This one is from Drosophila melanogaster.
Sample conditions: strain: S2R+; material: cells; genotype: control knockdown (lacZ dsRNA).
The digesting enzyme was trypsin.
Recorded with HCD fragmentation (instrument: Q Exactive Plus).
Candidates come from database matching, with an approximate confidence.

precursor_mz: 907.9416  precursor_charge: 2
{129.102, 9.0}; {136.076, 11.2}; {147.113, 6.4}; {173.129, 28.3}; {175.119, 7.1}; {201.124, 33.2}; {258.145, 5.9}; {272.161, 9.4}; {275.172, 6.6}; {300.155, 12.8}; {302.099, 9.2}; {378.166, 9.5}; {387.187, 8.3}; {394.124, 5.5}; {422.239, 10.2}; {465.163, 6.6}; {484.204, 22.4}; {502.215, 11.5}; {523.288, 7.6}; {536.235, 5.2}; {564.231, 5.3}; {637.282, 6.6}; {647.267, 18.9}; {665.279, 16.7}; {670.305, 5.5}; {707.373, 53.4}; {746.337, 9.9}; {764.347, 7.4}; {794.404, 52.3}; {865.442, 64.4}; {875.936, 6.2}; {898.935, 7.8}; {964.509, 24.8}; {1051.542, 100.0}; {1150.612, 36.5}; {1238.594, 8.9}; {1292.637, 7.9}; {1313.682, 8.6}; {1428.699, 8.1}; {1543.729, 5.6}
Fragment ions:
y1-H2O	129.102
immonium Y	136.076
y1	147.113
a2	173.129
b2	201.124
y2-NH3	258.145
b3	272.161
y2	275.172
internal LAD	300.155
internal ADD	302.099
internal DYV	378.166
b4	387.187
internal DDY	394.124
y3	422.239
internal ADDY	465.163
b5-H2O	484.204
b5	502.215
y4	523.288
a6	637.282
b6-H2O	647.267
b6	665.279
y6	707.373
b7-H2O	746.337
b7	764.347
y7	794.404
y8	865.442
prec-H2O 2+	898.935
y9	964.509
y10	1051.542
y11	1150.612
y12	1313.682
y13	1428.699
y14	1543.729
Interpretation: SLADDYVSVASPSTFQK 99%
Modifications: none; Molecular formula: C80H123N19O29; Calculated monoisotopic mass: 1813.8734 Da; Precursor error: -2.6 ppm; Intensity explained: 93%; Bond coverage: 14 of 16; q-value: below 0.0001; Order not shown by the fragments: S1-L2, P12-S13